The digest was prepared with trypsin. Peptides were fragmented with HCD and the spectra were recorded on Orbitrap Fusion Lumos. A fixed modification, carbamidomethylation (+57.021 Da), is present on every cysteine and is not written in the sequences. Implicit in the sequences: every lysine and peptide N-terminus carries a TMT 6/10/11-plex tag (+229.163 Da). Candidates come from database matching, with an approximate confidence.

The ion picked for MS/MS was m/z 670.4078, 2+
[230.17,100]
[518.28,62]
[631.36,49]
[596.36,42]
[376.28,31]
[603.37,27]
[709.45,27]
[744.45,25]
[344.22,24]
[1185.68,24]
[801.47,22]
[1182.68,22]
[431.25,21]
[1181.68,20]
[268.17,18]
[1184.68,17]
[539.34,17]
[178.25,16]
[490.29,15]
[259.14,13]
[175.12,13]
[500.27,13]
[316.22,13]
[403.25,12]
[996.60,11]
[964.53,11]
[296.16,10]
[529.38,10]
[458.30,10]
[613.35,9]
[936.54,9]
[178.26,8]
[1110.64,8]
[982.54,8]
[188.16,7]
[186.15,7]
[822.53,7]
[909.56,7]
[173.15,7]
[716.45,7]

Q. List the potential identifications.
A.
1) NSSLLGYK (0.99)

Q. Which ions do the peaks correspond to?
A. 230.17 whole tag, 316.22 a1, 344.22 b1, 376.28 y1, 403.25 a2, 431.25 b2, 490.29 a3, 500.27 b3-H2O, 518.28 b3, 539.34 y2, 596.36 y3, 603.37 a4, 613.35 b4-H2O, 631.36 b4, 709.45 y4, 716.45 a5, 744.45 b5, 801.47 b6, 822.53 y5, 909.56 y6, 936.54 a7, 964.53 b7, 996.60 y7

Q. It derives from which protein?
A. Diguanylate cyclase/phosphodiesterase with PAS/PAC sensor(S) (Dhaf_2313, B8FTB0), residues 457 to 464.

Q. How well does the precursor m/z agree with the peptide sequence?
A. The deviation from the calculated m/z of 670.4029 is +7.3 ppm.